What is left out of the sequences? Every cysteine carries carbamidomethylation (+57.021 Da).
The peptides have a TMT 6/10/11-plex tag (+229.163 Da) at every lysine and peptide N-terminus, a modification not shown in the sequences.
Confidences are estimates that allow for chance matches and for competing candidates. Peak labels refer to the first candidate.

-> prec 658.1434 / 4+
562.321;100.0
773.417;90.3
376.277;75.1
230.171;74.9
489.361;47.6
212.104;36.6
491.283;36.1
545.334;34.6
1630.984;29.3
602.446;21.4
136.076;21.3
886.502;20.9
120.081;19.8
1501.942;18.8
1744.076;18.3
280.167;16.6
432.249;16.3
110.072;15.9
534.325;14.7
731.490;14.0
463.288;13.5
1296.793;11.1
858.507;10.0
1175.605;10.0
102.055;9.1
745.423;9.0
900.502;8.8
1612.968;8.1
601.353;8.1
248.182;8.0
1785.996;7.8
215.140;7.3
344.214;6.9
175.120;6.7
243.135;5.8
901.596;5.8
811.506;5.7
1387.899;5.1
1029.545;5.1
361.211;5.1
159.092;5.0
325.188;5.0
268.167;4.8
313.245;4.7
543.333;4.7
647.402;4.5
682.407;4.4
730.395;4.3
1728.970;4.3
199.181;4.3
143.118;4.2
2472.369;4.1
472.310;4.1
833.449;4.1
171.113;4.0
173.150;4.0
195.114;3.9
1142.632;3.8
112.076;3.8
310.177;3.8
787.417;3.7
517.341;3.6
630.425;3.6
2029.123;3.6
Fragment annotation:
y1 +K 376.277
y2 +L 489.361
y3 +L 602.446
y4 +E 731.490
y6 +GL 901.596
y8 +KE 1387.899
y9 +N 1501.942
y10 +E 1630.984
y11 +L 1744.076
b2 +GG 344.214
b3 +F 491.283
b4 +A 562.321
b6 +PN 773.417
b7 +I 886.502
b12 1728.970
b13 +G 1785.996
y10-H2O 1612.968
a3 463.288
a4 534.325
a6 745.423
a7 858.507
internal-GL-CO 143.118
internal-GL 171.113
internal-PN 212.104
internal-LE-CO 215.140
internal-LE 243.135
internal-PNI 325.188
internal-NK 472.310
internal-ENK 601.353
internal-ENKE 730.395
imm E 102.055
imm F 120.081
whole tag 230.171
Possible sequences:
1. GGFAPNILENKEGLELLK	high, 99%
Modified residues: only the fixed ones
Precursor error: -0.5 ppm
Backbone bonds with an ion: 14 of 17
From protein: Alpha-enolase (ENO1, P06733)
Observed mass: 2628.544 Da
Order not shown by the fragments: G1-G2, P5-N6, K11-E12

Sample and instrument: Source species: Homo sapiens. Sample conditions: strain: iPSC line with NKX2-1 GFP and SFTPC tdTomato reporters; material: iPSC-derived alveolar epithelial type 2 cells; genotype: doxycycline-inducible KRAS G12D in AAVS1; extract: whole proteome; tmt mix: doxycycline vs vehicle. The proteins had been digested by trypsin. The mass spectrometer used for acquisition was Q Exactive HF-X. Peaks come from MaxQuant's processed lists, in which most multiply charged fragments are given as 1+.